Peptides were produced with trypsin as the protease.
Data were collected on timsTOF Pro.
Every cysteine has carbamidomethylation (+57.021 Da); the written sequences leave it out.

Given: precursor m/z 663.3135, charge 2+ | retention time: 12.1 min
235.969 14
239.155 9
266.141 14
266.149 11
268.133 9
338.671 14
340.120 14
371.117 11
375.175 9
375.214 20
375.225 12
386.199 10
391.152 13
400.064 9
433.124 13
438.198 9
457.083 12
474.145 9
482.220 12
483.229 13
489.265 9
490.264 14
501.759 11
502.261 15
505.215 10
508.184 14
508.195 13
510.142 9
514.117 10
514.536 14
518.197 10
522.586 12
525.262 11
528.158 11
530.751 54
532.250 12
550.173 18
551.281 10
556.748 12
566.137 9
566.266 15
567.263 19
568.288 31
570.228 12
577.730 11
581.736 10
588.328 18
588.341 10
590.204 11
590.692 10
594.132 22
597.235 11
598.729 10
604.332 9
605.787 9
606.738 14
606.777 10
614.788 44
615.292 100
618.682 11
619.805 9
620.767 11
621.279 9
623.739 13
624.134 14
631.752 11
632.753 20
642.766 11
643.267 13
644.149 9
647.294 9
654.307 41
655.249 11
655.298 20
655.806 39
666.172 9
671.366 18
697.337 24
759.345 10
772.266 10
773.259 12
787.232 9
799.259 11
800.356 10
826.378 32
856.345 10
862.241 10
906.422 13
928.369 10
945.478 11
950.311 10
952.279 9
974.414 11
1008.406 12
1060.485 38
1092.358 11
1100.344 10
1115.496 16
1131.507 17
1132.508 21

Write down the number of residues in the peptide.
Peptide length = 11 residues.

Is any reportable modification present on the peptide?
Modifications to report: none.

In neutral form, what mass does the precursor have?
1324.612 Da = 2 × (m/z − 1.00728).

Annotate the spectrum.
568.288 → y4
697.337 → y5 +E
826.378 → y6 +E
482.220 → y7++ +H
1060.485 → y8 +P
530.751 → y8++
1131.507 → y9 +A
566.266 → y9++
614.788 → y10++ +P
266.149 → b3 +PPA
605.787 → y10-H2O++
567.263 → b10-H2O++
654.307 → precursor-H2O++
532.250 → PAPHE internal
1132.508 → y9 iso1

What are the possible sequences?
PPAPHEEHQQR
Reliability: very high

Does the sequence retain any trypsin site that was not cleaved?
No missed cleavages.

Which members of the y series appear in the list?
y4, y5, y6, y7, y8, y9 and y10.

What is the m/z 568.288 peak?
mz=568.288; ion=y4; description=the last 4 residues (HQQR), charge 1+